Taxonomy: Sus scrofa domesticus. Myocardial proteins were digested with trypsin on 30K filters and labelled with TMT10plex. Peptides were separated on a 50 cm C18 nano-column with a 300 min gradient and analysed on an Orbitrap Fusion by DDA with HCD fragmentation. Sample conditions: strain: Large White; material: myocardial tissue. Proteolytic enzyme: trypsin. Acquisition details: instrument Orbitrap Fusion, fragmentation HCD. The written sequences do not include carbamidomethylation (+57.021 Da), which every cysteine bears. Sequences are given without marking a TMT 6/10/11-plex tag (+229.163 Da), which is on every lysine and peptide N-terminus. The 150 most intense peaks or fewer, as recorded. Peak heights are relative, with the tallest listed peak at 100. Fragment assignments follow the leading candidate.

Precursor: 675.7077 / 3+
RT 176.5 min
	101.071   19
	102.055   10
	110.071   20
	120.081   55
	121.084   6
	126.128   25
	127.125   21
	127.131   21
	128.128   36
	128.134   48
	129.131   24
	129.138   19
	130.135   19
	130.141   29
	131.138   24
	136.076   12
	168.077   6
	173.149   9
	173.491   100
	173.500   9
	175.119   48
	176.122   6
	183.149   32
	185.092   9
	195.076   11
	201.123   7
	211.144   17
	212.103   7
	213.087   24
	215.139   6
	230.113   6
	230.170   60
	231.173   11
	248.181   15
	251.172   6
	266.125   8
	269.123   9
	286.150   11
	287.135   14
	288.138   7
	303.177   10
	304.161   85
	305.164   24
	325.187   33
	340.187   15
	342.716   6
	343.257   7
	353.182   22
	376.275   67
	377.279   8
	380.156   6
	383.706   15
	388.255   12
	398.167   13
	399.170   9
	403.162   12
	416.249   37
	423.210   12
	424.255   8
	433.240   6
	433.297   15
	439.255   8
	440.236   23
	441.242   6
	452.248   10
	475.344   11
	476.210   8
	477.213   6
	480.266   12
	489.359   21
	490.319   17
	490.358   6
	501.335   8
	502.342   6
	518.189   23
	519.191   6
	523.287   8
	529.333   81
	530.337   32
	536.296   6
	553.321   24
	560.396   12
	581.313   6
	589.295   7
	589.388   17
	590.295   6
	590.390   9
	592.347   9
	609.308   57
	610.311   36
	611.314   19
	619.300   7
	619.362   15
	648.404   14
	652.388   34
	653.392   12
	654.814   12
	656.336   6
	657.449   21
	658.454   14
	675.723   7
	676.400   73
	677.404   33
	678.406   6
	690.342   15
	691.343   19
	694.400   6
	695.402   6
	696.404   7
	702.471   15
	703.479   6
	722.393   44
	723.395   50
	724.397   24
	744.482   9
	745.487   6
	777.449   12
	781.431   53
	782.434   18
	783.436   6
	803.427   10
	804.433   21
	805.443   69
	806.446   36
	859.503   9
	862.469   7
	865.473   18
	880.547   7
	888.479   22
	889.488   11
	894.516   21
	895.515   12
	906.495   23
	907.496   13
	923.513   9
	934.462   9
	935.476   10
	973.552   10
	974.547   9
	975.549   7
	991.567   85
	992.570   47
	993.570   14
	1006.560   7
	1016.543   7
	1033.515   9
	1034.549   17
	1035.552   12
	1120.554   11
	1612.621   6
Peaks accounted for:
- y1, 175.12
- y2, 303.18
- y3, 440.24
- y4, 553.32
- y5, 652.39
- y6, 781.43
- y7, 894.52
- y8, 991.57
- b1, 416.25
- b2, 529.33
- b4, 805.44
- b5, 906.50
- b6, 1034.55
- y2-NH3, 286.15
- y3-NH3, 423.21
- y4-NH3, 536.30
- y8-H2O, 973.55
- b5-H2O, 888.48
- b6-H2O, 1016.54
- a1, 388.26
- a2, 501.34
- a3, 648.40
- a4, 777.45
- a6, 1006.56
- int PLE, 340.19
- int PLEV, 439.26
- immonium Q, 101.07
- immonium E, 102.06
- immonium H, 110.07
- immonium F, 120.08
- tag ion, 230.17
- reporter, 126.13
- reporter, 127.13
- reporter, 127.13
- reporter, 128.13
- reporter, 128.13
- reporter, 129.13
- reporter, 129.14
- reporter, 130.14
- reporter, 130.14
- reporter, 131.14
- immonium F M+1, 121.08
- y1 M+1, 176.12
- tag ion M+1, 231.17
- y3 M+1, 441.24
- b2 M+1, 530.34
- y5 M+1, 653.39
- y6 M+1, 782.43
- y6 M+2, 783.44
- b4 M+1, 806.45
- b5-H2O M+1, 889.49
- y7 M+1, 895.52
- b5 M+1, 907.50
- y8 M+1, 992.57
- y8 M+2, 993.57
- b6 M+1, 1035.55
Peptide: WLFETQPLEVIHQR
Probability correct: 0.99
Formula: C92[13C]4H146N23[15N]O24
Monoisotopic mass: 2024.1046 Da
Explained intensity: 47%
Bonds covered: 12 of 13
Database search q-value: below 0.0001
Order taken from the database: F3-E4